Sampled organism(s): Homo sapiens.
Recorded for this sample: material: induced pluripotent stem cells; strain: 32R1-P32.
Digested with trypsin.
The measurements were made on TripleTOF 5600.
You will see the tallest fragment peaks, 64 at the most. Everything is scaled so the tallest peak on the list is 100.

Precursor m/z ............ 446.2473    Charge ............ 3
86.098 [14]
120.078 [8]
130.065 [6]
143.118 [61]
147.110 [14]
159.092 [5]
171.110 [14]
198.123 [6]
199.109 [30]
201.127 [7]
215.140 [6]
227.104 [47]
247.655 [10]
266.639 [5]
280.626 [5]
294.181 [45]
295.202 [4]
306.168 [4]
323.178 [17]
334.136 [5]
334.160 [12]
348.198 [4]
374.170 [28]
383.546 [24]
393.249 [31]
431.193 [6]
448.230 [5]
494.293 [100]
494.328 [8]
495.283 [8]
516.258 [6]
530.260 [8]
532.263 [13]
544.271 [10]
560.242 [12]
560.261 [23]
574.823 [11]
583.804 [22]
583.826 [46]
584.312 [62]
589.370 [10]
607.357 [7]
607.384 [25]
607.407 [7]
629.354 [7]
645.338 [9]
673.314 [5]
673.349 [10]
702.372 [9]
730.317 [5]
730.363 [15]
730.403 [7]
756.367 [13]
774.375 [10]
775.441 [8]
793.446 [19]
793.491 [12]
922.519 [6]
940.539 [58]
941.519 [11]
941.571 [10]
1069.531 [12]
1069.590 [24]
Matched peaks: 86.098 imm(L/I), 120.078 imm(F), 143.118 a2, 147.110 y1, 159.092 imm(W), 171.110 b2, 199.109 int. PE-CO, 215.140 int. LT, 227.104 int. PE, 247.655 y4²⁺, 294.181 y2, 374.170 int. PEF, 393.249 y3, 494.293 y4, 544.271 b5, 583.826 y9²⁺, 589.370 y5-H2O, 607.384 y5, 730.363 b6, 775.441 y6-H2O, 793.446 y6, 922.519 y7-H2O, 940.539 y7, 1069.590 y8
Leading candidate: GIPEFWLTVFK
Estimated probability: 99%
Elemental formula: C68H97N13O15 | Precursor error: -2.0 ppm | Explained intensity: 61% | From protein: Nucleosome assembly protein 1-like 1 (NAP1L1, P55209) | Position in protein: 166-176